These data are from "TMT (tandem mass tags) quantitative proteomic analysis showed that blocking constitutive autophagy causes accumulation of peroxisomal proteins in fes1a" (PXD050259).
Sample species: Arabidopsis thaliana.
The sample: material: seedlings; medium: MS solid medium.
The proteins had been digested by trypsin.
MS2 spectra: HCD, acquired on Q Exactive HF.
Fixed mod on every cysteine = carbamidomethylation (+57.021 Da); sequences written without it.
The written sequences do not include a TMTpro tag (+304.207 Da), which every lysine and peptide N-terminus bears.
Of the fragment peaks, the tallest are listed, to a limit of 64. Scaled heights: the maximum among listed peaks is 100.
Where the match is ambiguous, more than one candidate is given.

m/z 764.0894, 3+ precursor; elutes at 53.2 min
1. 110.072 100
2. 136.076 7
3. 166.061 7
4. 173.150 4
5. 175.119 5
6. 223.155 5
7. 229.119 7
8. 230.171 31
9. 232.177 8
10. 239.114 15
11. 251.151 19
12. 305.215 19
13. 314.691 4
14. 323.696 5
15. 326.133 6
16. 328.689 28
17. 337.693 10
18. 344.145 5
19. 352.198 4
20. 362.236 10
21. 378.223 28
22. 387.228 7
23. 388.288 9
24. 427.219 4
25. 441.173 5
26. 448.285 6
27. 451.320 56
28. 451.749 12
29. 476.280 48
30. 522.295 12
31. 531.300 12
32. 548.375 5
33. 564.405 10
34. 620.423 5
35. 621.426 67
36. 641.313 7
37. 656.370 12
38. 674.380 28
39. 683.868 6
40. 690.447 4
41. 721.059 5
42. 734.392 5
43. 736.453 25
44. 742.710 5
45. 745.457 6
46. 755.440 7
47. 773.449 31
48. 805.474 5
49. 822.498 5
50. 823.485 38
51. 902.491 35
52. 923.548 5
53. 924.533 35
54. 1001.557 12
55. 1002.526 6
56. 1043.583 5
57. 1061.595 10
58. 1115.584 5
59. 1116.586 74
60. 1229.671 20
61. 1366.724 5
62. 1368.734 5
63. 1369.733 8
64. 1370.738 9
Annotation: 451.320: y1 +K, 564.405: y2 +I, 621.426: y3 +G, 736.453: y4 +N(deam), 823.485: y5 +S, 924.533: y6 +T, 1061.595: y7 +H, 531.300: y7²⁺, 362.236: b1 +G, 476.280: b2 +N, 674.380: b4 +PT, 773.449: b5 +V, 902.491: b6 +E, 1001.557: b7 +V, 1116.586: b8 +D, 1229.671: b9 +I, 1366.724: b10 +H, 683.868: b10²⁺, 734.392: b11²⁺ +T, 805.474: y5-H2O, 1043.583: y7-H2O, 522.295: y7-H2O²⁺, 656.370: b4-H2O, 755.440: b5-H2O, 448.285: a2, 745.457: a5, 223.155: internal-IH-CO, 229.119: internal-VE, 239.114: internal-HT, 251.151: internal-IH, 326.133: internal-EVD-H2O, 344.145: internal-EVD, 352.198: internal-IHT, 427.219: internal-PTVE, 441.173: internal-HTSN(deam), 641.313: internal-PTVEVD, 110.072: imm. H, 305.215: whole tag
Sequence: GNPTVEVDIHTSN(deam)GIK
Confidence: 0.99
Modified residues: deamidation on N13 | Chemical formula: C87[13C]14H166N22[15N]4O33 | Mass error: +0.1 ppm | Explained intensity: 77% | Bonds covered: 14 of 15 | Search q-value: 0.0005